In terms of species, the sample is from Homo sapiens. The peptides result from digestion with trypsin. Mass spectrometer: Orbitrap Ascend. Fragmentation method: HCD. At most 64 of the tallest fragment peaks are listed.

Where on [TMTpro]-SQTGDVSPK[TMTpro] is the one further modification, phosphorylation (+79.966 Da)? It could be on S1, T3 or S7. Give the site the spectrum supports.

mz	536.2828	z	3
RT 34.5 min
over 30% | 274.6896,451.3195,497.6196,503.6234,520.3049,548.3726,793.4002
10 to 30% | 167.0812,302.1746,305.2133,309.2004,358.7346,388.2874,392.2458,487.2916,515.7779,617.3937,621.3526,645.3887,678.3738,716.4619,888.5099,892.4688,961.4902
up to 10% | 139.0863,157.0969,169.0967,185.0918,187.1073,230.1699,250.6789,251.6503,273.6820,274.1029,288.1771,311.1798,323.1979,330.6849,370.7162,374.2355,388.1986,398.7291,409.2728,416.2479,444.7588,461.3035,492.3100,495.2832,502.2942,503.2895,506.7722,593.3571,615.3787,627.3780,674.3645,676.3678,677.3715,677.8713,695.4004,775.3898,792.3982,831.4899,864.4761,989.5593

Supporting ion data: b3 at 621.3526, b4 at 678.3738 and b5 at 793.4002. Fit: S7, not T3. It is S7, and not S1, that fits b2 at 520.3049, b4 at 678.3738 and b5 at 793.4002. [TMTpro]-SQTGDVS[Phospho]PK[TMTpro], with S7 as the site.

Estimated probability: 99%
What each peak is:
451.3195  y1
548.3726  y2
274.6896  y2++
392.2458  b1
520.3049  b2
621.3526  b3
678.3738  b4
793.4002  b5
892.4688  b6
617.3937  y3-H3PO4
309.2004  y3-H3PO4++
716.4619  y4-H3PO4
358.7346  y4-H3PO4++
831.4899  y5-H3PO4
416.2479  y5-H3PO4++
888.5099  y6-H3PO4
444.7588  y6-H3PO4++
989.5593  y7-H3PO4
495.2832  y7-H3PO4++
502.2942  b2-H2O
775.3898  b5-H2O
961.4902  b7-H3PO4
492.3100  a2
593.3571  a3
864.4761  a6
503.6234  precursor-H3PO4+++
274.1029  internal-TGD
305.2133  whole tag